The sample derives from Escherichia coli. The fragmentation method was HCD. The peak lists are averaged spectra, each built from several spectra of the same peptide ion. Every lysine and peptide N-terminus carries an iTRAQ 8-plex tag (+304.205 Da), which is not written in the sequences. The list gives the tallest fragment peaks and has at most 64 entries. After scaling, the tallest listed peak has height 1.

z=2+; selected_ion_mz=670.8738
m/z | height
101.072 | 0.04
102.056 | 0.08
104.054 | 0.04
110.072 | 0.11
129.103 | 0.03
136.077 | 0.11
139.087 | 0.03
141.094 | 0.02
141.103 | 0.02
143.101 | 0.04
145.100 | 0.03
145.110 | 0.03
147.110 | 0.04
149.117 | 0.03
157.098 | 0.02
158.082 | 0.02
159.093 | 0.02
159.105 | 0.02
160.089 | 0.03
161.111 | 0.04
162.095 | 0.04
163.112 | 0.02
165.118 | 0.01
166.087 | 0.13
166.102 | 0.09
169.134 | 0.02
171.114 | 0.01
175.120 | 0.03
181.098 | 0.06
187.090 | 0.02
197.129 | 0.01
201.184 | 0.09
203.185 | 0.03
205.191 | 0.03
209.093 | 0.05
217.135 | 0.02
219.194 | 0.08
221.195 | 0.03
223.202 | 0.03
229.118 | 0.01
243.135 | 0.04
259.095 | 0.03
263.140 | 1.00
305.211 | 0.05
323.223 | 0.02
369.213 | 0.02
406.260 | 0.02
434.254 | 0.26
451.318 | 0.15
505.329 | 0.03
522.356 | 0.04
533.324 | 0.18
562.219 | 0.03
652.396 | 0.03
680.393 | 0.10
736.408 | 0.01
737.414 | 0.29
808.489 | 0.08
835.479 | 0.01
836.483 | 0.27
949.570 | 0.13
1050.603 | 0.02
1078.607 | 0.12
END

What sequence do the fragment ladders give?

In neutral form, the 2+ precursor at m/z 670.8738 has a mass of 1339.733 Da.

Start at 1.007 (a proton) and follow the b series from the N-terminus:
b1 434.254: +433.247 = E with the terminal +304.21
b2 533.324: +99.070 = V
b3 680.393: +147.069 = F
b4 737.414: +57.021 = G
b5 836.483: +99.069 = V
b6 949.570: +113.087 = L/I
b7 1078.607: +129.037 = E
Delta mass, final b ion to full peptide (MH+ minus water): 244.12 = a gap that fits F + P, or L/I + M (order open)

Result: EVFGVLE<gap 244.12>, incomplete where a mass is shown. L = Leu or Ile.

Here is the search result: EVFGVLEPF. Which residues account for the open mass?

PF accounts for the 244.12 gap (calc. 244.121).
The peptide's calculated mass is 1339.733 Da.

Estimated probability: 99%
Annotation:
mz,ion
102.056,immonium E
129.103,internal GV-CO
157.098,internal GV
166.087,y1+
243.135,internal LE
263.140,y2+
305.211,cleaved tag
406.260,a1+
434.254,b1+
505.329,a2+
533.324,b2+
652.396,a3+
680.393,b3+
737.414,b4+
808.489,a5+
836.483,b5+
949.570,b6+
1050.603,a7+
1078.607,b7+